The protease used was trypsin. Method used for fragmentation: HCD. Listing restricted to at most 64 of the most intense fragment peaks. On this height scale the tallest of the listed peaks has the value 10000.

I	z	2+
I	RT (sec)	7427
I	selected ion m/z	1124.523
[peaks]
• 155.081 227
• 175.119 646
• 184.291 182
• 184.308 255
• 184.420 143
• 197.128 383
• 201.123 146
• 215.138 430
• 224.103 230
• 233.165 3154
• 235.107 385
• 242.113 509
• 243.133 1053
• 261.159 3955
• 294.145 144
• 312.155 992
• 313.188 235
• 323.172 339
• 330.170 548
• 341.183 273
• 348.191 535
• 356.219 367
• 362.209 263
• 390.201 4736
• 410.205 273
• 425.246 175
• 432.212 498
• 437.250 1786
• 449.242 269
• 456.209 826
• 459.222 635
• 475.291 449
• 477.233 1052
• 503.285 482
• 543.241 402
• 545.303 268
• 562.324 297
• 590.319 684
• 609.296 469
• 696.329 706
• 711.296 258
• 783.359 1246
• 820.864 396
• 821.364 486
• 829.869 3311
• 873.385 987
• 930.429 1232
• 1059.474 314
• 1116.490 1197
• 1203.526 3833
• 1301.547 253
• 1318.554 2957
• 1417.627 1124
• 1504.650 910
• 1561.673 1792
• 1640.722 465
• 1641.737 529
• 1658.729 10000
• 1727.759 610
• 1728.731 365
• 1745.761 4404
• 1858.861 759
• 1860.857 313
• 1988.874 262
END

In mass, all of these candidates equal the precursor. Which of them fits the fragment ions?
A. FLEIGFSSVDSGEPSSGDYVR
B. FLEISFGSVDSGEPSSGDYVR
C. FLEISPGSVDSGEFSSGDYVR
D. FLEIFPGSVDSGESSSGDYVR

Option C: FLEISPGSVDSGEFSSGDYVR.

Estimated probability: 99%
What each peak is:
  1658.729 y_16
  390.201 b_3
  1745.761 y_17
  261.159 b_2
  1203.526 y_11
  829.869 y_16++
  233.165 a_2
  1318.554 y_12
  1561.673 y_15
  437.250 y_3
  783.359 y_7
  930.429 y_8
  1116.490 y_10
  1417.627 y_13
  243.133 LE internal
  873.385 y_17++
  1504.650 y_14
  456.209 PGSVD internal
  696.329 y_6
  590.319 b_5
  175.119 y_1
  1727.759 y_17-H2O
  1641.737 y_16-H2O M+1
  242.113 SPG internal
  821.364 y_16-H2O++ M+1
  503.285 b_4
  609.296 y_5
  1640.722 y_16-H2O
  475.291 a_4
  215.138 LE-CO internal
  543.241 PGSVDS internal
  820.864 y_16-H2O++
  235.107 FS internal
  356.219 LEI internal
  1728.731 y_17-NH3
  1059.474 y_9
  562.324 a_5
  341.183 PGSV internal
  362.209 a_3
  224.103 SPG-H2O internal
  155.081 PG internal
  201.123 IS internal